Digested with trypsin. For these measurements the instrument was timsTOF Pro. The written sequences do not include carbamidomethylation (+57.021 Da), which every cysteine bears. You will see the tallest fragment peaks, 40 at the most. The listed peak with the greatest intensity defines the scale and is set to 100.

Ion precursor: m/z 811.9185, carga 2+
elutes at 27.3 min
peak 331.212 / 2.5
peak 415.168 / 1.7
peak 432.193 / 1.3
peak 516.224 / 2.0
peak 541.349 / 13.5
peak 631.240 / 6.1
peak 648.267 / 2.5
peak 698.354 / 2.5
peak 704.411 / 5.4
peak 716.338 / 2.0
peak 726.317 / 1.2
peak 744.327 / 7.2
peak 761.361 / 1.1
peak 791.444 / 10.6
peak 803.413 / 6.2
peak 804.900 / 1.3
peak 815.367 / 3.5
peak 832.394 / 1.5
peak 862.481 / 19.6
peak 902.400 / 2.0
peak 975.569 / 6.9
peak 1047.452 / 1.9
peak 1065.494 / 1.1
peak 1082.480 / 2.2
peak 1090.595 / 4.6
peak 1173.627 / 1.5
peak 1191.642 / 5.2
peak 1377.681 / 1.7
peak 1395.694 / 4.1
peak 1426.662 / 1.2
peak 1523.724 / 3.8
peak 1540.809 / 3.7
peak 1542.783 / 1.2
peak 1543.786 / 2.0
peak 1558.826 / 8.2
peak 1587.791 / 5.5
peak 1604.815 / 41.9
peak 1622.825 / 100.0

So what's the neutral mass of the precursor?
Neutral mass: 1621.822 Da; formula: (m/z − 1.00728) × 2.

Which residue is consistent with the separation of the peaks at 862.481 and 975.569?
With a residue mass of 113.084, leucine or isoleucine (L/I) matches the gap of 113.088.

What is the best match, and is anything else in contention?
QVGM[Oxidation]TDIASYPIGVR
Probability correct: 99%
Next best: none

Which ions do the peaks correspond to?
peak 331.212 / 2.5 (y3)
peak 415.168 / 1.7 (b4-NH3)
peak 432.193 / 1.3 (b4)
peak 516.224 / 2.0 (?)
peak 541.349 / 13.5 (y5)
peak 631.240 / 6.1 (b6-NH3)
peak 648.267 / 2.5 (b6)
peak 698.354 / 2.5 (y13++)
peak 704.411 / 5.4 (y6)
peak 716.338 / 2.0 (?)
peak 726.317 / 1.2 (?)
peak 744.327 / 7.2 (b7-NH3)
peak 761.361 / 1.1 (b7)
peak 791.444 / 10.6 (y7)
peak 803.413 / 6.2 (prec-NH3++)
peak 804.900 / 1.3 (?)
peak 815.367 / 3.5 (b8-NH3)
peak 832.394 / 1.5 (b8)
peak 862.481 / 19.6 (y8)
peak 902.400 / 2.0 (b9-NH3)
peak 975.569 / 6.9 (y9)
peak 1047.452 / 1.9 (?)
peak 1065.494 / 1.1 (?)
peak 1082.480 / 2.2 (b10)
peak 1090.595 / 4.6 (y10)
peak 1173.627 / 1.5 (y11-H2O)
peak 1191.642 / 5.2 (y11)
peak 1377.681 / 1.7 (y13-H2O)
peak 1395.694 / 4.1 (y13)
peak 1426.662 / 1.2 (?)
peak 1523.724 / 3.8 (?)
peak 1540.809 / 3.7 (?)
peak 1542.783 / 1.2 (?)
peak 1543.786 / 2.0 (?)
peak 1558.826 / 8.2 (?)
peak 1587.791 / 5.5 (?)
peak 1604.815 / 41.9 (?)
peak 1622.825 / 100.0 (prec)

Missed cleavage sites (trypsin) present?
No, none.